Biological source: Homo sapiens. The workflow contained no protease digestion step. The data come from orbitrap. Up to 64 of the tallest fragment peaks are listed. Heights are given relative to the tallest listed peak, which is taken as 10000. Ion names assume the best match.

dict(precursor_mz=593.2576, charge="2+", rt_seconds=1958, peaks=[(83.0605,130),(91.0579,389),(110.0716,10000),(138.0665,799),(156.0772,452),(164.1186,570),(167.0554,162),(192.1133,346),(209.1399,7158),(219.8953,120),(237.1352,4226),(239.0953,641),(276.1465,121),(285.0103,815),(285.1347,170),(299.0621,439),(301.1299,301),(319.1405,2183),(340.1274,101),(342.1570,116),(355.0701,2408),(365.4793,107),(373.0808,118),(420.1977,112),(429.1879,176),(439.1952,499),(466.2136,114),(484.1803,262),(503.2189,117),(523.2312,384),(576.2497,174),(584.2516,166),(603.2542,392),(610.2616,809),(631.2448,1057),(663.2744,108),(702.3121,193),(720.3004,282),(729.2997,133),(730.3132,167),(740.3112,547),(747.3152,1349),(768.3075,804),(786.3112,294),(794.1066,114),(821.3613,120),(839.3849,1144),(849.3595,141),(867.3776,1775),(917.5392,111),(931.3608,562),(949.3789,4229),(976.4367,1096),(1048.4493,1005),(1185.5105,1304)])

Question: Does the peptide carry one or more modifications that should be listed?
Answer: No, none to report.

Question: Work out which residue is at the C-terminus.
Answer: Tyrosine, written Y.

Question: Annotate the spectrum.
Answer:
319.1405 y2
466.2136 y3
523.2312 y4
610.2616 y5
747.3152 y6
949.3789 y8
1048.4493 y9
237.1352 b2
439.1952 b4
576.2497 b5
663.2744 b6
720.3004 b7
867.3776 b8
301.1299 y2-H2O
729.2997 y6-H2O
931.3608 y8-H2O
849.3595 b8-H2O
209.1399 a2
839.3849 a8
584.2516 parent-H2O²⁺
1185.5105 parent
285.1347 internal FH
340.1274 internal SDH
342.1570 internal GFH
429.1879 internal HSGF
110.0716 imm(H)

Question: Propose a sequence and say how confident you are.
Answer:
- HVSDHSGFHY	very high

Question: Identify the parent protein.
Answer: Protein prenyltransferase alpha subunit repeat-containing protein 1 (PTAR1, Q7Z6K3), residues 230 to 239.

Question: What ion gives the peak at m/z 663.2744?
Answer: The signal at m/z 663.2744 is annotated b6: the first 6 residues (HVSDHS), charge 1+.